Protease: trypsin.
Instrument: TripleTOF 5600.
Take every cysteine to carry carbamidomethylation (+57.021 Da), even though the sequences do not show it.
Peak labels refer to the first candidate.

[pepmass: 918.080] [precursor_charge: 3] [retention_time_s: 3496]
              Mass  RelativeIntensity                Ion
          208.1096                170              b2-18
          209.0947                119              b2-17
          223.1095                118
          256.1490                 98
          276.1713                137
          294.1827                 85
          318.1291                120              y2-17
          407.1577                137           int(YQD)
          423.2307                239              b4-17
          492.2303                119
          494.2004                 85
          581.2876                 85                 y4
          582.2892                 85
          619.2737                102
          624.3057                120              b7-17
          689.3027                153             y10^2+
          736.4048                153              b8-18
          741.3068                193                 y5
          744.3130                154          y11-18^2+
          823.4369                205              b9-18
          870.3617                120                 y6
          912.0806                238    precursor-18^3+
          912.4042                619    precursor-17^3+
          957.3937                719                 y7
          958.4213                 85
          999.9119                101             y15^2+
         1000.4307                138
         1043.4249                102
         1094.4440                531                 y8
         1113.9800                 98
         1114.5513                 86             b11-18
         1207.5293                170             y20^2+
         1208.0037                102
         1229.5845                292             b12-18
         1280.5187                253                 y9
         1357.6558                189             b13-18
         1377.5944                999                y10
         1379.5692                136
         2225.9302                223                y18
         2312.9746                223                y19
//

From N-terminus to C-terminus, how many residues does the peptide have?
23 residues in total.

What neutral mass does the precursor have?
By the relation M = (m/z − 1.00728) × 3, M is 2751.218 Da.

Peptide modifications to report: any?
No modifications to list.

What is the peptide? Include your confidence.
QPITSGGISYQDQPWHSECFVCR, secure, 99%

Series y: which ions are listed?
y4, y5, y6, y7, y8, y9, y10, y15, y18, y19 and y20.

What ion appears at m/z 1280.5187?
The peak at m/z 1280.5187 is y9: the last 9 residues (WHSECFVCR), charge 1+.